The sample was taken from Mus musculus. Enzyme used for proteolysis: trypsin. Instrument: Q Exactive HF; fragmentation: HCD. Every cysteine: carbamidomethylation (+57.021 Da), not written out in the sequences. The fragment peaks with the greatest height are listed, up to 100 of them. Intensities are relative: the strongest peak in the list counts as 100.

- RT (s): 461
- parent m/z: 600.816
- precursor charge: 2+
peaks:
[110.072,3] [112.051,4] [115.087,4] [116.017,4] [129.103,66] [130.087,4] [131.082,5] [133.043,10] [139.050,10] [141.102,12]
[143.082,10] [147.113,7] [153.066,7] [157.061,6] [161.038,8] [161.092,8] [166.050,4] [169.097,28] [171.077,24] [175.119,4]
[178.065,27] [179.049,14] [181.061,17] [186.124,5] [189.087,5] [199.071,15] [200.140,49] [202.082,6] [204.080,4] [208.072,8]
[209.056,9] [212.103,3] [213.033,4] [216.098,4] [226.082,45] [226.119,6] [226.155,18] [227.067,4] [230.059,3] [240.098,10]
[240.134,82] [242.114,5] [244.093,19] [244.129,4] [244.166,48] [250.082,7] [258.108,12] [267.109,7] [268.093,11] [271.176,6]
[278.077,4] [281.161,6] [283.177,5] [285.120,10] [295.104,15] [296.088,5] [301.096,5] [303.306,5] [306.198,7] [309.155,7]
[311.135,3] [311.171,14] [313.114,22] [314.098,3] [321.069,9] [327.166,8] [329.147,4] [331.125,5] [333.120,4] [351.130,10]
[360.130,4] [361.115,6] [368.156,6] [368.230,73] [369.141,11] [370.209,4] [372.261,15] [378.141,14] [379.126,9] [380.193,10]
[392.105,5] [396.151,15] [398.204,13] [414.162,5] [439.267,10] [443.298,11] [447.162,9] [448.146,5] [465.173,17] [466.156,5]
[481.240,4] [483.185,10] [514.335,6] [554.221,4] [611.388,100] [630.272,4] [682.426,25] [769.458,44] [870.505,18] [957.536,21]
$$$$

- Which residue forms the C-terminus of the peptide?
  Lysine [K].

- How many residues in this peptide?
  A total of 12 residues.

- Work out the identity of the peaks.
  147.113 y1 +K
244.166 y2 +P
372.261 y3 +K
443.298 y4 +A
514.335 y5 +A
611.388 y6 +P
306.198 y6(2+)
682.426 y7 +A
769.458 y8 +S
870.505 y9 +T
957.536 y10 +S
244.093 b2 +EN
331.125 b3 +S
129.103 y1-18
130.087 y1-17
226.155 y2-18
226.082 b2-18
227.067 b2-17
313.114 b3-18
314.098 b3-17
414.162 b4-18
216.098 a2
240.134 internal-APA
271.176 internal-AAK
311.171 internal-APAA
327.166 internal-SAPA
368.230 internal-PAAK

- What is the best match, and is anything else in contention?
  ENSTSAPAAKPK
Match confidence: almost certain